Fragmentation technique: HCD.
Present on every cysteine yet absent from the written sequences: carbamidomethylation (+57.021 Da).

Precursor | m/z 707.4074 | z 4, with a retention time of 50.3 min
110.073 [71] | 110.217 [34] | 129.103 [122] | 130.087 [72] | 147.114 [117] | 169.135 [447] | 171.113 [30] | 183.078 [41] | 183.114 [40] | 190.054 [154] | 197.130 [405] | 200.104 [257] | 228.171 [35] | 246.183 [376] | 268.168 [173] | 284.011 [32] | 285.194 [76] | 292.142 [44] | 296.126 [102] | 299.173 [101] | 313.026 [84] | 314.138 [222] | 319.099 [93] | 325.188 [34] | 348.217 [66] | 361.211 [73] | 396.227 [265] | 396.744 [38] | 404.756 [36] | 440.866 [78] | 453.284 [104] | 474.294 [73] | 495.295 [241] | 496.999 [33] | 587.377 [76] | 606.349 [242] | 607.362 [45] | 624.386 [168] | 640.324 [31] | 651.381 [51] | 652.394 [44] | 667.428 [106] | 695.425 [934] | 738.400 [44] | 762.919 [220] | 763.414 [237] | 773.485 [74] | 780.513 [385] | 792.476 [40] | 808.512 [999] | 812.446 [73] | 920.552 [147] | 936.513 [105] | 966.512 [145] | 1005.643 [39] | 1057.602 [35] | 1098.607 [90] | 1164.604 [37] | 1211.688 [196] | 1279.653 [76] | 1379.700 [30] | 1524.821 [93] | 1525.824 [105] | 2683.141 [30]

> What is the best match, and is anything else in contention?
LRAPSVALPVAQVPTDPGHFSVLLDVK (prob. 0.99)

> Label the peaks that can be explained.
110.073 = imm. H, 129.103 = y1-H2O, 130.087 = y1-NH3, 147.114 = y1, 169.135 = internal PV-CO, 171.113 = internal VA, 197.130 = internal PV, 200.104 = internal AQ, 228.171 = y2-H2O, 246.183 = y2, 268.168 = internal PVA, 285.194 = y5-H2O 2+, 292.142 = internal PGH, 296.126 = internal PTD-H2O, 299.173 = internal VAQ, 314.138 = internal PTD, 325.188 = internal QVP, 348.217 = b7 2+, 361.211 = y3, 396.227 = internal PVAQ, 404.756 = b8 2+, 453.284 = b9 2+, 474.294 = y4, 495.295 = internal PVAQV, 587.377 = y5, 606.349 = y11 2+, 607.362 = b6-NH3, 624.386 = b6, 667.428 = a7, 695.425 = b7, 762.919 = y14 2+, 763.414 = y14 2+ M+1, 773.485 = y7, 780.513 = a8, 808.512 = b8, 812.446 = y15 2+, 920.552 = y8, 1057.602 = y9, 1211.688 = y11, 1524.821 = y14, 1525.824 = y14 M+1

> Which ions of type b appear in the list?
b6, b7, b8 and b9.

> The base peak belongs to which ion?
m/z 808.512 is assigned as b8, that is, the first 8 residues (LRAPSVAL), charge 1+.

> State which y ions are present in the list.
y1, y2, y3, y4, y5, y7, y8, y9, y11, y14 and y15.

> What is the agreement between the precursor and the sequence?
+7.1 ppm, based on a calculated m/z of 707.4024.